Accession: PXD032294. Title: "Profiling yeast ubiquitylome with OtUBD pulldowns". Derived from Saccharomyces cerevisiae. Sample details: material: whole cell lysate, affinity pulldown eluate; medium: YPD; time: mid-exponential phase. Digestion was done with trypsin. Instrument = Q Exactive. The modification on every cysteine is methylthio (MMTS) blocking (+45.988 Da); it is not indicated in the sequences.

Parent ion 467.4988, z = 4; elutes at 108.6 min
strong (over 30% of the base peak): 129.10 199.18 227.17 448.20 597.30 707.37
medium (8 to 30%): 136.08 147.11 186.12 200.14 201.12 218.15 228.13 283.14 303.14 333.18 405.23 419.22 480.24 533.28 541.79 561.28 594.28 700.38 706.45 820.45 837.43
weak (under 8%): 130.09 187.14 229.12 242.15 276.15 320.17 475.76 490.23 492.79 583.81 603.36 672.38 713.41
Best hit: YRPPSVHLDQLLDGKE [0.99]
Chemical formula: C83H131N23O26; Theoretical neutral mass: 1865.9636 Da; Cleavages seen: 10 of 15; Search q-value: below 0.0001; Source protein: Chitin synthase 3 complex protein CSI2 (CSI2, Q08054); Protein positions: 326-341; Organism: Saccharomyces cerevisiae; Order not fixed by the main ion series: Y1-R2, P3-V6, K15-E16
Ion assignments:
mz,ion
136.08,Imm-Y
276.15,y2
303.14,b2-NH3
320.17,b2
333.18,y3
419.22,b7²⁺
448.20,y4
475.76,b8²⁺
533.28,b9²⁺
561.28,y5
597.30,b10²⁺
672.38,a6
700.38,b6
837.43,b7